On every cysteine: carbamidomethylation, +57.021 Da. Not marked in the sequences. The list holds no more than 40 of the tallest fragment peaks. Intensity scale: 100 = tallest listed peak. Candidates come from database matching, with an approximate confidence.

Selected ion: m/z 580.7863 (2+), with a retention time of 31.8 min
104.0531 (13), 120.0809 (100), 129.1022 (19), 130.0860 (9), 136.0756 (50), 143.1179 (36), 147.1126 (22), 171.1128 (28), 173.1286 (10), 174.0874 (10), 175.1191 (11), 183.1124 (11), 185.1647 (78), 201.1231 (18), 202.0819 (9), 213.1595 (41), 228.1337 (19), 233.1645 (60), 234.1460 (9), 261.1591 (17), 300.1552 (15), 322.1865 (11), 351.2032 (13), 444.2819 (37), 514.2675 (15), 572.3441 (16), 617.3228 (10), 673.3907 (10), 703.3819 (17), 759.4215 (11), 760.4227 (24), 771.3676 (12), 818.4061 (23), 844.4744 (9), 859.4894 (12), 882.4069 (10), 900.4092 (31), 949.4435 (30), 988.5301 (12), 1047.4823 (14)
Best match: LFEQEYGFK (prob. 99%)
Monoisotopic mass: 1159.5550 Da | Error: +2.6 ppm | Matched intensity: 41% | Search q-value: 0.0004 | Order not shown by the fragments: Q4-E5, G7-F8
Annotated peaks: immonium F (120.0809), y1-H2O (129.1022), y1-NH3 (130.0860), immonium Y (136.0756), y1 (147.1126), a2 (233.1645), b2 (261.1591), y3 (351.2032), y4 (514.2675), y6 (771.3676), y7-H2O (882.4069), y7 (900.4092), y8 (1047.4823)
Likely interfering peptide: VLMDMGAPISK (2+, m/z 581.30): b2 (213.1595), y2 (234.1460), y4 (444.2819), y6 (572.3441), y7 (703.3819), y8 (818.4061), y9 (949.4435)

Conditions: Sample from Arabidopsis thaliana. Peptides were produced with trypsin as the protease. Spectra were acquired by HCD fragmentation; the instrument was LTQ.